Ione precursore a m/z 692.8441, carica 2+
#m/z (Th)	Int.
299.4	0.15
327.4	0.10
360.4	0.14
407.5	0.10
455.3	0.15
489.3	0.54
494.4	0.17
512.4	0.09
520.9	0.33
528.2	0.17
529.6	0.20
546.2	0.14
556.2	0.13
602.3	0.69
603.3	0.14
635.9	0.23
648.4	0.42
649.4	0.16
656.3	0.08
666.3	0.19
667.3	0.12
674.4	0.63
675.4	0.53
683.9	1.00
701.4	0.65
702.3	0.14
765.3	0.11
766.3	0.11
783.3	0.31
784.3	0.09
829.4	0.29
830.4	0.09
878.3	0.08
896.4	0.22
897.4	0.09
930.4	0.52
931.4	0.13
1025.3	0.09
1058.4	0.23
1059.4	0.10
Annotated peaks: 489.3 is y4, 602.3 is y5 +I, 701.4 is y6 +V, 829.4 is y7 +Q, 930.4 is y8 +T, 1058.4 is y9 +Q, 556.2 is b4, 783.3 is b6 +QV, 896.4 is b7 +I, 1025.3 is b8 +E, 520.9 is y9-18^2, 765.3 is b6-18, 766.3 is b6-17, 878.3 is b7-18, 528.2 is a4, 656.3 is a5, 683.9 is parent-18^2, 603.3 is y5 13C, 702.3 is y6 13C, 784.3 is b6 13C, 830.4 is y7 13C, 897.4 is b7 13C, 931.4 is y8 13C, 1059.4 is y9 13C
ID: YYQTQVIENAR (99%)
Modified residues: none | Elemental formula: C61H93N17O20 | Explained intensity: 64% | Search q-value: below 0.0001 | Protein's organism: Bemisia tabaci | Neutral mass: 1383.674 Da | Order not fixed by the main ion series: N9-R11

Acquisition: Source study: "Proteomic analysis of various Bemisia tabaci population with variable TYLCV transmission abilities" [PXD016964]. Species sampled: Bemisia tabaci. The sample: material: whole adult insects; medium: cotton seedlings. The digesting enzyme was trypsin. The peptides were measured on LTQ Orbitrap Velos. Low-resolution MS/MS; allow 0.5 m/z on fragment masses.